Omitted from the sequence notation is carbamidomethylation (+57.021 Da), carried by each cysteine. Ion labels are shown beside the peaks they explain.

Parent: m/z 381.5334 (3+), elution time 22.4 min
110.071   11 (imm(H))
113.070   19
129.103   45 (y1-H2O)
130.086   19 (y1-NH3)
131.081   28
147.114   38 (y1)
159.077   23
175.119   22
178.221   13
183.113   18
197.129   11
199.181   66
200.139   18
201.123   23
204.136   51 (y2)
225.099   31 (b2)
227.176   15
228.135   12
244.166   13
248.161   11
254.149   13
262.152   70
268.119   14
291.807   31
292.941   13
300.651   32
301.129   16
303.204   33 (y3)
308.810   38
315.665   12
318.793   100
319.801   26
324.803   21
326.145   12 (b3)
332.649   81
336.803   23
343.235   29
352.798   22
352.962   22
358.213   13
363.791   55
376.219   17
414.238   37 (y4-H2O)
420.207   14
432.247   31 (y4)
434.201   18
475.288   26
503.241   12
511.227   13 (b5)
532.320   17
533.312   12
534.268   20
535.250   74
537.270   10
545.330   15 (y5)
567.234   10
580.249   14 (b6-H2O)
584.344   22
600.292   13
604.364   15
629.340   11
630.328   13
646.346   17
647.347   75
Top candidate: SHTQGSLEVGK
Probability: 99%
Modifications: none
Molecular formula: C47H79N15O18
Calculated monoisotopic mass: 1141.5728 Da
Matched intensity: 21%
Bonds covered: 8 of 10
Measured neutral mass: 1141.578 Da
Residues the ladder does not order: S1-H2, Q4-G5

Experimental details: Enzyme used for proteolysis: trypsin. The spectra come from Orbitrap Fusion Lumos, and fragmentation was by HCD.